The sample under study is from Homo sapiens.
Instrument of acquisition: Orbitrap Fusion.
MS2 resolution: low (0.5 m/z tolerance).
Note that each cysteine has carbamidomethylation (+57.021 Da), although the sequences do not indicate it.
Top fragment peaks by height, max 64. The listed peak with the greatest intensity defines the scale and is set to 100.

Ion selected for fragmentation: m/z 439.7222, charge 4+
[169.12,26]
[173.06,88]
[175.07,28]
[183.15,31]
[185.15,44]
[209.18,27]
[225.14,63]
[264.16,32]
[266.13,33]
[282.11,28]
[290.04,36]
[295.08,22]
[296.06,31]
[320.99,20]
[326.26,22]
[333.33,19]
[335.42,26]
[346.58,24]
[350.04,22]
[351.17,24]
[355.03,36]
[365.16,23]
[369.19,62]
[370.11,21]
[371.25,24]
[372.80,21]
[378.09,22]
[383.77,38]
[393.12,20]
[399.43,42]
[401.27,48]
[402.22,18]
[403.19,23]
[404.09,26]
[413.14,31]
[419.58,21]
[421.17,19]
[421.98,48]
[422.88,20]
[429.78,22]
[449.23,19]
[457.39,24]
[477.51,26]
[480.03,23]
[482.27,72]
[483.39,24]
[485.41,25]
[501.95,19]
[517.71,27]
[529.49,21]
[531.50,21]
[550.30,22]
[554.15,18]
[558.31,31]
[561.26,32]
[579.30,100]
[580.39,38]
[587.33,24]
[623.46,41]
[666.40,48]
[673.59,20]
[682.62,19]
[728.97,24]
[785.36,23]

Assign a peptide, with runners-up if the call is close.
PASHSHAHQHSPISPR[Label:13C(6)15N(4)]
Confidence: 99%

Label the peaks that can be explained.
b2 at 169.12, y1 at 185.15, y2-18 at 264.16, y2 at 282.11, a4 at 365.16, y3 at 369.19, y3 M+1 at 370.11, b8^2 at 413.14, y4 at 482.27, y4 M+1 at 483.39, y5 at 579.30, y5 M+1 at 580.39, y6 at 666.40, y12^2 at 682.62, b14-18^2 at 728.97

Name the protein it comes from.
Nuclear receptor corepressor 2 (NCOR2, Q9Y618), residues 1848 to 1863.

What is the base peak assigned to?
m/z 579.30 is labelled y5, which refers to the last 5 residues (PISPR), charge 1+.

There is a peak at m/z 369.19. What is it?
Peak m/z 369.19 -> y3: the last 3 residues (SPR), charge 1+.